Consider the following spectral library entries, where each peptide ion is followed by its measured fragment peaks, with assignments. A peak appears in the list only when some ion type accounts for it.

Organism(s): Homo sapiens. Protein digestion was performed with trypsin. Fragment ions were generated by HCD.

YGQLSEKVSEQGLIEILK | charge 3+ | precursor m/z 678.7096
101.072(33) <immonium Q>
102.056(8) <immonium E>
129.102(76) <y1-H2O>
130.086(13) <y1-NH3>
136.076(100) <immonium Y>
147.113(19) <y1>
193.097(7) <a2>
221.092(12) <b2>
260.197(13) <y2>
284.197(4) <int(GLI)>
299.172(7) <int(GQL)>
349.151(19) <b3>
356.219(5) <int(LIE)>
373.281(6) <y3>
413.241(6) <int(GLIE)>
444.244(6) <int(SEKV)>
502.324(8) <y4>
615.409(8) <y5>
785.517(9) <y7>
896.553(5) <y8-NH3>
1129.649(10) <y10>
1228.714(5) <y11>
P(correct): 0.99

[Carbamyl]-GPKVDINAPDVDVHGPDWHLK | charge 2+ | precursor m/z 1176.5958
309.156(9) <b3-NH3>
326.182(33) <b3>
397.257(5) <y3>
425.250(8) <b4>
540.279(8) <b5>
583.334(37) <y4>
653.366(6) <b6>
795.427(40) <y6>
821.404(10) <b8-NH3>
852.426(34) <y7>
989.498(23) <y8>
1088.561(34) <y9>
1168.074(31) <parent-NH3++>
1186.557(74) <y10-NH3>
1203.567(10) <y10>
1302.656(22) <y11>
1514.734(100) <y13>
1585.787(10) <y14>
1699.809(28) <y15>
1700.805(32) <y15 M+1>
1812.896(22) <y16>
1927.933(22) <y17>
P(correct): 0.99

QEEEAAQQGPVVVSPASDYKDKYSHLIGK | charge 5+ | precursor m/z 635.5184
127.086(18) <int(GP-CO)>
129.102(21) <y1-H2O>
155.081(30) <int(GP)>
169.133(100) <int(PV-CO)>
171.148(33) <int(VV-CO)>
186.087(13) <int(QG)>
197.127(55) <int(PV)>
199.143(22) <int(VV)>
200.102(21) <int(AQ)>
204.133(17) <y2>
240.096(31) <b2-H2O>
241.080(40) <b2-NH3>
254.149(29) <int(GPV)>
258.107(13) <b2>
259.092(17) <int(EE)>
296.196(28) <int(PVV)>
312.116(17) <int(EEA-H2O)>
317.217(23) <y3>
330.129(19) <int(EEA)>
353.216(13) <int(GPVV)>
370.120(21) <b3-NH3>
371.153(14) <int(PASD)>
387.150(12) <b3>
430.300(12) <y4>
498.181(19) <b4-H2O>
499.164(16) <b4-NH3>
569.219(48) <b5-H2O>
570.207(25) <b5-NH3>
574.629(47) <y15+++>
574.966(61) <y15+++ M+1>
587.228(49) <b5>
603.643(25) <y16+++>
640.253(31) <b6-H2O>
658.265(32) <b6>
676.375(21) <y11++>
777.400(30) <y13++>
777.900(37) <y13++ M+1>
812.923(19) <y14++>
861.442(77) <y15++>
861.943(95) <y15++ M+1>
895.953(20) <y16-H2O++>
904.958(83) <y16++>
1004.027(41) <y18++>
1004.528(71) <y18++ M+1>
1060.580(12) <y9>
P(correct): 0.99